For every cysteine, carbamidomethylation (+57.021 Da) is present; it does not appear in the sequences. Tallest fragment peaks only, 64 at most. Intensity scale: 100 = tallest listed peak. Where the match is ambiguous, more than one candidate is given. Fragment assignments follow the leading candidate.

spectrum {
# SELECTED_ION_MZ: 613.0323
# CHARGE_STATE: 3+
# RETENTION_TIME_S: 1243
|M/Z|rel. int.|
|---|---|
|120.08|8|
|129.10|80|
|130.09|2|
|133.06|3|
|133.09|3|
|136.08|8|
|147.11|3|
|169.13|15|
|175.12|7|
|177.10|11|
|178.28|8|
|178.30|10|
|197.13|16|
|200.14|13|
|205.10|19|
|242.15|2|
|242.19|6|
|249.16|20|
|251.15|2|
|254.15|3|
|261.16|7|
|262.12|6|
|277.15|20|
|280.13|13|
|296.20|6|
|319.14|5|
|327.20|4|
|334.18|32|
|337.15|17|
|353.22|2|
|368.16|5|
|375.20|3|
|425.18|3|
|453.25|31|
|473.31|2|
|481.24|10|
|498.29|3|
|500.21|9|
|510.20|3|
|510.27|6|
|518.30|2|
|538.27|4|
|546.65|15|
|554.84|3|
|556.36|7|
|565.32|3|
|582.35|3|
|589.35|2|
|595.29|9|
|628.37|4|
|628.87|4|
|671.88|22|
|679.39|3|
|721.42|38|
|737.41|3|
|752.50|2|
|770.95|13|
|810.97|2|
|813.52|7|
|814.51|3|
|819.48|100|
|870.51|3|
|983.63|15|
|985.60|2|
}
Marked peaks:
| m/z | ion |
|---|---|
| 175.12 | y1+ |
| 582.35 | y5+ |
| 498.29 | y10++ |
| 554.84 | y11++ |
| 671.88 | y13++ |
| 721.42 | y14++ |
| 770.95 | y15++ |
| 819.48 | y16++ |
| 546.65 | y16+++ |
| 589.35 | y17+++ |
| 200.14 | b2+ |
| 628.37 | b13++ |
| 565.32 | y5-NH3+ |
| 810.97 | y16-NH3++ |
| 242.15 | IAG internal |
| 296.20 | PVV internal |
| 334.18 | VSF internal |
| 120.08 | Imm-F |
| 628.87 | b13++ M+1 |
First choice: AKPVVSFIAGITAPPGRR (99%)
Chemical formula: C84H141N25O21 | Theoretical neutral mass: 1836.0734 Da | Error: +0.9 ppm | Intensity explained: 40% | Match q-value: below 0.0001 | Protein match: Succinate--CoA ligase [ADP/GDP-forming] subunit alpha, mitochondrial (Suclg1, Q9WUM5) | Protein positions: 279-296 | Taxon: Mus musculus | Observed mass: 1836.075 Da | Order not fixed by the main ion series: S6-F7, A9-A13, P14-R17

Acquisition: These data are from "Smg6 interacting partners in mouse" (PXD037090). Species: Mus musculus. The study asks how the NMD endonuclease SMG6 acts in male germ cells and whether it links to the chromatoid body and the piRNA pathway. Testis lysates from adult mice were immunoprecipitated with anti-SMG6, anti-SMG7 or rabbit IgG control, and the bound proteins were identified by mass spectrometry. The sample: material: chromatoid body from testis; genotype: Smg6 germ-cell conditional knockout (Ngn3-Cre); extract: DDX4 immunoprecipitation (chromatoid body isolation). Proteins were proteolysed with trypsin. Tandem mass spectra were obtained on LTQ Orbitrap Elite by means of HCD fragmentation.